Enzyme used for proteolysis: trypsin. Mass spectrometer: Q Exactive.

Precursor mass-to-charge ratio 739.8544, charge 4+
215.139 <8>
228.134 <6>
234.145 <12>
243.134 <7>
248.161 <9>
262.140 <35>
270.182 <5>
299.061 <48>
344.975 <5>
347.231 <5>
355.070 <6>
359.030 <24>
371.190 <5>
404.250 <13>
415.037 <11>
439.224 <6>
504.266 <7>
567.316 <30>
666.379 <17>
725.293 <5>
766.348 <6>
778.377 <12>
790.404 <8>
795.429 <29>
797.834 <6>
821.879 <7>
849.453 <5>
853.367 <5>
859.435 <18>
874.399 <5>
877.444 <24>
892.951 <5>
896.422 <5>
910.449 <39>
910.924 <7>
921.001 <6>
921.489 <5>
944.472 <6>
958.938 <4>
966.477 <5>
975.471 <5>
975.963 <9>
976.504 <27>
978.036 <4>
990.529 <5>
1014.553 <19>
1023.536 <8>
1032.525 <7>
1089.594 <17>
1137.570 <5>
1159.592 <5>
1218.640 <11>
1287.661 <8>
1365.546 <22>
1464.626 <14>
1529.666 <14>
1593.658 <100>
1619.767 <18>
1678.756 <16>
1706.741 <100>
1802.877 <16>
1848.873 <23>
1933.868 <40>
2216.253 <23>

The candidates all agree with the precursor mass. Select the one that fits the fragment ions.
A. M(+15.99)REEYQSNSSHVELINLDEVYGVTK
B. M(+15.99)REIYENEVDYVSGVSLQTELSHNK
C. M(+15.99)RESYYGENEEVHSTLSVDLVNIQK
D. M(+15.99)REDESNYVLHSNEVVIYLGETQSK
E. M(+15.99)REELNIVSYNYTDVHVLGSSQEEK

Candidate A, M(+15.99)REEYQSNSSHVELINLDEVYGVTK.

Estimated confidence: confident
Ion assignments: 1706.741 = b14 | 1593.658 = b13 | 1933.868 = b16 | 910.449 = y8 | 567.316 = y5 | 795.429 = y7 | 1365.546 = b11 | 666.379 = y6 | 1678.756 = a14 | 1464.626 = b12 | 1529.666 = b13-64 | 404.250 = y4 | 248.161 = y2 | 1023.536 = y9 | 215.139 = EL-28 internal | 243.134 = EL internal | 228.134 = IN internal | 725.293 = b5 | 1137.570 = y10 | 347.231 = y3 | 958.938 = b16-17(2+)